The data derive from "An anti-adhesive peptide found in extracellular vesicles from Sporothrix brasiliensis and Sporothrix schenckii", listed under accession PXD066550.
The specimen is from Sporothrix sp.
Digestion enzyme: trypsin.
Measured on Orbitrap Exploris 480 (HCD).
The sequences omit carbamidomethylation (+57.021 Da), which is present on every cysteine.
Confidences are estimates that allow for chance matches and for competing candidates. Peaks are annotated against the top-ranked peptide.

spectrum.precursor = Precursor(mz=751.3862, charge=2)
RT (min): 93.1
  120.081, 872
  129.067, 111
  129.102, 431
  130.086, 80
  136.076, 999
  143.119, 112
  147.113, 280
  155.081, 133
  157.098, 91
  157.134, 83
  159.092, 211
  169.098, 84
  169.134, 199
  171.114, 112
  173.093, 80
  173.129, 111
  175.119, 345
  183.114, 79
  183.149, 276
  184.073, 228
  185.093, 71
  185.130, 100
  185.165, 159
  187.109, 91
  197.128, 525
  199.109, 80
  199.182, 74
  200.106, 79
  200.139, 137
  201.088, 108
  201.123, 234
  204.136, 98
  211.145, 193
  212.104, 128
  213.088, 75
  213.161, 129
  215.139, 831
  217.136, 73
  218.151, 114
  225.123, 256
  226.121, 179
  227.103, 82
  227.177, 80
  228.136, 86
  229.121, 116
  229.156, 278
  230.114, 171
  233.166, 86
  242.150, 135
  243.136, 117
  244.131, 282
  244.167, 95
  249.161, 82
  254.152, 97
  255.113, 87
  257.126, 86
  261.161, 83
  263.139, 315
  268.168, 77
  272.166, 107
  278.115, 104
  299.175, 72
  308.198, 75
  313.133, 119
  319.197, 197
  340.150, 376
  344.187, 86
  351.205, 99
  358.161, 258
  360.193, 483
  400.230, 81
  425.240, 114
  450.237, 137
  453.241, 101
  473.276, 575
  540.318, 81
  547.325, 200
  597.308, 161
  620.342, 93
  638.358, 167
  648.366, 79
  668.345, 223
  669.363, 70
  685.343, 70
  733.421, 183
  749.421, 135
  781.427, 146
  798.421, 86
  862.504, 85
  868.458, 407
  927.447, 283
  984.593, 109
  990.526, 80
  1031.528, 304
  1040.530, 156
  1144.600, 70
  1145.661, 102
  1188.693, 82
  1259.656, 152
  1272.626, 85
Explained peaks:
mz,ion
147.113,y1+ +K
218.151,y2+ +A
319.197,y3+ +T
450.237,y4+ +M
597.308,y5+ +F
668.345,y6+ +A
781.427,y7+ +L
868.458,y8+ +S
1031.528,y9+ +Y
1144.600,y10+ +L
243.136,b2+ +EI
358.161,b3+ +D
129.102,y1-H2O+
130.086,y1-NH3+
200.139,y2-H2O+
201.123,y2-NH3+
225.123,b2-H2O+
340.150,b3-H2O+
453.241,b4-H2O+
215.139,a2+
120.081,F immonium
136.076,Y immonium
Peptide: EIDLYSLAFMTAK
Confidence: very high, 99%
Formula: C69H108N14O21S
Backbone bonds with an ion: 11 of 12
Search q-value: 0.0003
Protein: Coatomer subunit alpha (SEUCBS140593_002617, A0ABP0B881)